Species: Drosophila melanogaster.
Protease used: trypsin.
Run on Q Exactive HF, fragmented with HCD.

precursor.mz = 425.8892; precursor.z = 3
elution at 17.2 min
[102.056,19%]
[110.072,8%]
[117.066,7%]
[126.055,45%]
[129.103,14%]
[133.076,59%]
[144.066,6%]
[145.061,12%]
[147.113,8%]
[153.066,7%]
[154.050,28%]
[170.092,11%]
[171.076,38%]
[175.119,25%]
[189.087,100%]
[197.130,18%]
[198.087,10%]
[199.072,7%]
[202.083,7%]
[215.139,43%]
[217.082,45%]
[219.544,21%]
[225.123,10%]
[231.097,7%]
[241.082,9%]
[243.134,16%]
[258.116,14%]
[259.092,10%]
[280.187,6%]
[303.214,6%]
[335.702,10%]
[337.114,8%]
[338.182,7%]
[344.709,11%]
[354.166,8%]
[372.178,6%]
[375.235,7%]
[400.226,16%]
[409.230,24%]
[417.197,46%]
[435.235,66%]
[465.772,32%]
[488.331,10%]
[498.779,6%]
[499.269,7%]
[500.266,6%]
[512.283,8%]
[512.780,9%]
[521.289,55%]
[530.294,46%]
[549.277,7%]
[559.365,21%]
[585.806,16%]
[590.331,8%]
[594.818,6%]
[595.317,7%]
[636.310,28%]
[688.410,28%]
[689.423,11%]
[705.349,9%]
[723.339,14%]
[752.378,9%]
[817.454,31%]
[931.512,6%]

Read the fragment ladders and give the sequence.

Converting the precursor at m/z 425.8892 (3+) to neutral mass gives 1274.646 Da.

Beginning at water plus a proton (19.018), read the y ions from the C-terminus:
y1 147.113: +128.095 = K
y2 303.214: +156.101 = R
y3 488.331: +185.117 = K(+57.02)
y4 559.365: +71.034 = A
y5 688.410: +129.045 = E
y6 817.454: +129.044 = E
Last y ion to whole peptide (MH+): 458.20 = residues not identified by this step

Sequence with mass gaps: [gap 458.20]EEAK[Carbamidomethyl]RK.

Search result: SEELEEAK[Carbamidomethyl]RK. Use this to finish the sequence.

- SEEL: calculated 458.201, observed 458.20
Its calculated mass is 1274.647 Da, and the precursor gives 1274.646.

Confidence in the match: good, 90%
Labelled peaks:
| m/z | ion |
|---|---|
| 147.113 | y1 +K |
| 303.214 | y2 +R |
| 488.331 | y3 +K[Carbamidomethyl] |
| 559.365 | y4 +A |
| 280.187 | y4²⁺ |
| 688.410 | y5 +E |
| 344.709 | y5²⁺ |
| 817.454 | y6 +E |
| 409.230 | y6²⁺ |
| 465.772 | y7²⁺ +L |
| 530.294 | y8²⁺ +E |
| 594.818 | y9²⁺ +E |
| 217.082 | b2 +SE |
| 129.103 | y1-H2O |
| 335.702 | y5-H2O²⁺ |
| 400.226 | y6-H2O²⁺ |
| 521.289 | y8-H2O²⁺ |
| 585.806 | y9-H2O²⁺ |
| 199.072 | b2-H2O |
| 189.087 | a2 |
| 354.166 | internal EEL-H2O |
| 372.178 | internal EEL |
| 102.056 | E immonium |
| 595.317 | y9²⁺+i |